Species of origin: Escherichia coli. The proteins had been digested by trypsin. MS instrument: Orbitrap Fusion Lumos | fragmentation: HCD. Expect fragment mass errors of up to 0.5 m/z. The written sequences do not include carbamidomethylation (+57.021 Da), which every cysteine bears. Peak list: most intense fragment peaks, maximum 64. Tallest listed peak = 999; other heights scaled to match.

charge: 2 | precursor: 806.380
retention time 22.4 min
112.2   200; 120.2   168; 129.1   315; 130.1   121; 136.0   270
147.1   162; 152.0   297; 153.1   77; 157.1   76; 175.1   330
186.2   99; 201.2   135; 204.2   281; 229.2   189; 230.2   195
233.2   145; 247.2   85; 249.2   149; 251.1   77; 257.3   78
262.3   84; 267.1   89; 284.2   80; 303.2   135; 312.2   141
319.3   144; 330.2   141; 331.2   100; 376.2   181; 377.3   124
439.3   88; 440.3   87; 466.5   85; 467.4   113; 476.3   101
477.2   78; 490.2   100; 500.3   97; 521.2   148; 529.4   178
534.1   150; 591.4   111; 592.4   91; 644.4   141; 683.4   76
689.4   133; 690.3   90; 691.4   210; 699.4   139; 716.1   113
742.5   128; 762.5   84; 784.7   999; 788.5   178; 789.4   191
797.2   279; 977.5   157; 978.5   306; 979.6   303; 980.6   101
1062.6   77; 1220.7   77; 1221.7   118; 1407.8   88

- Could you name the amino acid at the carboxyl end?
  It is arginine (R).

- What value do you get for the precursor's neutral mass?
  Subtract 1.00728 from the m/z and multiply the result by 2: 1610.745 Da.

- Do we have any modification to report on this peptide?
  Yes. To be listed: oxidation on M5.

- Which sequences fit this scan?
  1. LFTDM(ox)CEGLPEKR, secure

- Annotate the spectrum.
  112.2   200 ?; 120.2   168 imm. F; 129.1   315 ?; 130.1   121 ?; 136.0   270 ?
147.1   162 ?; 152.0   297 ?; 153.1   77 ?; 157.1   76 y1-18; 175.1   330 y1
186.2   99 ?; 201.2   135 ?; 204.2   281 ?; 229.2   189 ?; 230.2   195 ?
233.2   145 a2; 247.2   85 ?; 249.2   149 ?; 251.1   77 ?; 257.3   78 ?
262.3   84 ?; 267.1   89 ?; 284.2   80 ?; 303.2   135 y2; 312.2   141 ?
319.3   144 ?; 330.2   141 ?; 331.2   100 ?; 376.2   181 ?; 377.3   124 ?
439.3   88 ?; 440.3   87 ?; 466.5   85 ?; 467.4   113 ?; 476.3   101 ?
477.2   78 ?; 490.2   100 ?; 500.3   97 ?; 521.2   148 ?; 529.4   178 y4
534.1   150 ?; 591.4   111 ?; 592.4   91 ?; 644.4   141 ?; 683.4   76 ?
689.4   133 ?; 690.3   90 ?; 691.4   210 ?; 699.4   139 y6; 716.1   113 ?
742.5   128 ?; 762.5   84 ?; 784.7   999 b6; 788.5   178 ?; 789.4   191 ?
797.2   279 ?; 977.5   157 ?; 978.5   306 ?; 979.6   303 ?; 980.6   101 ?
1062.6   77 ?; 1220.7   77 ?; 1221.7   118 ?; 1407.8   88 ?

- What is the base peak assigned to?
  The peak at m/z 784.7 belongs to b6, i.e. the first 6 residues (LFTDMC), charge 1+.

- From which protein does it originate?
  Galactoside O-acetyltransferase (lacA, P07464), residues 14 to 26.

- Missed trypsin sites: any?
  1 found, after K12.